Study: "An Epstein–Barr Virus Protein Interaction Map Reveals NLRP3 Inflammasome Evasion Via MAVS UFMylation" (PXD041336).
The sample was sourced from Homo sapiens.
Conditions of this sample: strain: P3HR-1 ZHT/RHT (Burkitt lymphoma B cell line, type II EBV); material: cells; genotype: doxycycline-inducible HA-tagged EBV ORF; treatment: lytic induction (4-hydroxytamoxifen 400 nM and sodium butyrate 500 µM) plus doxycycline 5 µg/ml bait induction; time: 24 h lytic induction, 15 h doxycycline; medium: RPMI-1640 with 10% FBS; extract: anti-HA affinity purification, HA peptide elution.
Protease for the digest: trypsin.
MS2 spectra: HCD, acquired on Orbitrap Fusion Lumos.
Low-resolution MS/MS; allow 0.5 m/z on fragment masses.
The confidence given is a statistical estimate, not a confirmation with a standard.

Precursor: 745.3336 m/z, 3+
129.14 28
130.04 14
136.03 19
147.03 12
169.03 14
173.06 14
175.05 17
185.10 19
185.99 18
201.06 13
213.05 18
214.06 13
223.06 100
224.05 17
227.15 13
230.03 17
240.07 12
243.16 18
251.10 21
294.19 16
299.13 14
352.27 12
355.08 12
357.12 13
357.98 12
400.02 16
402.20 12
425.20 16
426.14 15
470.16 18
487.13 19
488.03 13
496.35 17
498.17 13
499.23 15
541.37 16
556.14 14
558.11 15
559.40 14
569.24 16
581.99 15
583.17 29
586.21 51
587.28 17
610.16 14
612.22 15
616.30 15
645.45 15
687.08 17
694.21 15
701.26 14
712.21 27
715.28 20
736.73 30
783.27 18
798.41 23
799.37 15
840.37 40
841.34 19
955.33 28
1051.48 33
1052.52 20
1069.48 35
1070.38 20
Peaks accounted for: y1 +K (147.03), y2 +F (294.19), y3 +M (425.20), y4 +A (496.35), y6 +ES (712.21), y7 +A (783.27), y8 +G (840.37), y9 +D (955.33), y10 +N (1069.48), b2 +SY (251.10), y6-H2O (694.21), a2 (223.06), y5 or b11(2+) (583.17), immonium Y (136.03), y8 isotope (841.34), y10 isotope (1070.38)
Candidate sequences:
- SYPSSTNVETVNDGAESAMFK	99%
Modified residues: none
Mass error: -2.5 ppm
Backbone bonds with an ion: 10 of 20
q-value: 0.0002
Protein match: Advillin (AVIL, O75366)
Position in protein: 320-340
Taxon: Homo sapiens
Precursor neutral mass: 2232.979 Da
Order not shown by the fragments: S1-Y2, P3-V11, E16-S17